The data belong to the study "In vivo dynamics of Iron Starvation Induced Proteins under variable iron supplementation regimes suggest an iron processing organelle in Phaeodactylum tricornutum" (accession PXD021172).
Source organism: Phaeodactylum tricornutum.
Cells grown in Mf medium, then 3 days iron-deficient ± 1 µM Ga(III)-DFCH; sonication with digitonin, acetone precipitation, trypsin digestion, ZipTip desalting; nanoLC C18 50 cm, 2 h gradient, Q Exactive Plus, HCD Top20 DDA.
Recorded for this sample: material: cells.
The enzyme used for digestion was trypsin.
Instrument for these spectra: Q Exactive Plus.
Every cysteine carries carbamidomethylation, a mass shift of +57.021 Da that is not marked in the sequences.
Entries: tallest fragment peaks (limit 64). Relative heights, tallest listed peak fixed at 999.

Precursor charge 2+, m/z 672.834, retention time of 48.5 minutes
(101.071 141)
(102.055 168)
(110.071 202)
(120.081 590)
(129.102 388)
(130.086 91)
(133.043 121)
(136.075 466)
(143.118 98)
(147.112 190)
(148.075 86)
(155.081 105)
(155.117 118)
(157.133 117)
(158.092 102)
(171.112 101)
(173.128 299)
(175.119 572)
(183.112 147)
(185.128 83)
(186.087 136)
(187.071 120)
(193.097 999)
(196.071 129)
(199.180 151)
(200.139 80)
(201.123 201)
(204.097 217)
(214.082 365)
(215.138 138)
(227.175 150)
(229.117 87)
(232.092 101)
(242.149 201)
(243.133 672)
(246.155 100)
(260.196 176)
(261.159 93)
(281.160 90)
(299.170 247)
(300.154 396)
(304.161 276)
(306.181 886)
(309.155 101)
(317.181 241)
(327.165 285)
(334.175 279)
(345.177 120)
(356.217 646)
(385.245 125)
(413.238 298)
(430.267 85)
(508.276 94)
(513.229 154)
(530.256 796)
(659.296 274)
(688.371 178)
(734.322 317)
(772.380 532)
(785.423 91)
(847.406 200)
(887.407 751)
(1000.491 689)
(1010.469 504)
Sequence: GSSILDLEPEER (prob. 99%)
Bond coverage: 8 of 11 | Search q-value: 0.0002 | Protein: Iron-sulfur cluster formation ABC transporter ATP-binding subunit (sufC, A0A6B9XU34) | Protein's organism: Phaeodactylum tricornutum | Stretches of unproven order: G1-S3, P9-E10
Annotation:
(101.071 141) "?"
(102.055 168) "Imm-E"
(110.071 202) "?"
(120.081 590) "?"
(129.102 388) "?"
(130.086 91) "?"
(133.043 121) "?"
(136.075 466) "?"
(143.118 98) "?"
(147.112 190) "?"
(148.075 86) "?"
(155.081 105) "?"
(155.117 118) "?"
(157.133 117) "?"
(158.092 102) "y1-NH3"
(171.112 101) "?"
(173.128 299) "?"
(175.119 572) "y1"
(183.112 147) "?"
(185.128 83) "?"
(186.087 136) "?"
(187.071 120) "?"
(193.097 999) "?"
(196.071 129) "?"
(199.180 151) "?"
(200.139 80) "?"
(201.123 201) "?"
(204.097 217) "a3"
(214.082 365) "b3-H2O"
(215.138 138) "?"
(227.175 150) "?"
(229.117 87) "?"
(232.092 101) "b3"
(242.149 201) "?"
(243.133 672) "?"
(246.155 100) "?"
(260.196 176) "?"
(261.159 93) "?"
(281.160 90) "?"
(299.170 247) "?"
(300.154 396) "?"
(304.161 276) "y2"
(306.181 886) "?"
(309.155 101) "?"
(317.181 241) "a4"
(327.165 285) "b4-H2O"
(334.175 279) "?"
(345.177 120) "b4"
(356.217 646) "?"
(385.245 125) "?"
(413.238 298) "?"
(430.267 85) "?"
(508.276 94) "?"
(513.229 154) "y4-NH3"
(530.256 796) "y4"
(659.296 274) "y5"
(688.371 178) "?"
(734.322 317) "?"
(772.380 532) "y6"
(785.423 91) "?"
(847.406 200) "?"
(887.407 751) "y7"
(1000.491 689) "y8"
(1010.469 504) "?"